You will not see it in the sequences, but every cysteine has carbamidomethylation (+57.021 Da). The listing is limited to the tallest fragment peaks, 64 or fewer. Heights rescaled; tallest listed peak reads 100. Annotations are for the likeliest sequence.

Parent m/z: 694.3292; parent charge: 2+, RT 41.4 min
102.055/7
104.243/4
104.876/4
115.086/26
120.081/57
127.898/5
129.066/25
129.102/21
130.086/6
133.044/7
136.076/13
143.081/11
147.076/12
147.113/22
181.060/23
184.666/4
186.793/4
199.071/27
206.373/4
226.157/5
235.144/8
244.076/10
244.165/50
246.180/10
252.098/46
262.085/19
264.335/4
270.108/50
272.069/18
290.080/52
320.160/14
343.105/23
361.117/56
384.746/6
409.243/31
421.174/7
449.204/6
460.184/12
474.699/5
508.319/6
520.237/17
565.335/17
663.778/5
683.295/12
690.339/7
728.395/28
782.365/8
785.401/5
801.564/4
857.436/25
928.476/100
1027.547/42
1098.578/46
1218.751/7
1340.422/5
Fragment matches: 928.48 y8, 361.12 b3, 290.08 b2, 1098.58 y10, 1027.55 y9, 409.24 y3, 728.40 y6, 857.44 y7, 343.11 b3-H2O, 147.11 y1, 129.10 y1-H2O, 262.09 a2, 272.07 b2-H2O, 565.34 y5, 320.16 int(YGV), 136.08 immonium Y, 460.18 b4, 246.18 y2, 421.17 int(AEYG), 133.04 immonium C(cam), 102.06 a1, 449.20 int(EYGV), 508.32 y4, 130.09 y1-NH3
Leading candidate: [Acetyl]-SCAVAEYGVYVK - 0.99
Modifications: acetylation on the N-terminus; Monoisotopic mass: 1386.6490 Da; Explained intensity: 56%; Bond coverage: 10 of 11; Stretches of unproven order: S1-C2

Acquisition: The sample is from Homo sapiens. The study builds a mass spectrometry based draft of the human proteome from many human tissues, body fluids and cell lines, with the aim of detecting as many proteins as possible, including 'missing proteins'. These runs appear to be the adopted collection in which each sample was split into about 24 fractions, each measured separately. The protease here was trypsin. The spectra were recorded with HCD fragmentation.